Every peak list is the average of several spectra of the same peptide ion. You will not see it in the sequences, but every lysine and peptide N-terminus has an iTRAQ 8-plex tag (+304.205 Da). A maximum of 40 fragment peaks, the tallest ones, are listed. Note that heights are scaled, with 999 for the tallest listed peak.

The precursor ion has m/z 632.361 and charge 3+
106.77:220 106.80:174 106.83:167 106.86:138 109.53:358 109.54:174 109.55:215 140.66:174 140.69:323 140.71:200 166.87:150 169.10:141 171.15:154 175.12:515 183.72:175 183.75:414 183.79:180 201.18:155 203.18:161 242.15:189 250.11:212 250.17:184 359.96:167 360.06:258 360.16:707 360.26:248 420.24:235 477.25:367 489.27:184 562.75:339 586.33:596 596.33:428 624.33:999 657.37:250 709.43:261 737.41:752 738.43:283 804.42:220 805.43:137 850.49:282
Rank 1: DGFLLLQFAPSAGVR
P(correct): 0.99
Molecular formula: C81[13C]7H139N22[15N]O23
Explained intensity: 49%
Backbone bonds with an ion: 10 of 14
Protein: Single-stranded DNA-binding protein WHY1, chloroplastic (WHY1, Q9M9S3)
Organism: Arabidopsis thaliana
Residues the ladder does not order: L6-Q7, S11-V14
Ions assigned: b3 624.33, b4 737.41, y6 586.33, y1 175.12, a3 596.33, b2 477.25, y14++ 738.43, b5 850.49, y7 657.37, b1 420.24, y8 804.42, internal LQ 242.15, y5 489.27, internal AP 169.10, y8 13C 805.43

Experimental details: The specimen is from Arabidopsis thaliana. For these spectra the fragmentation method was HCD.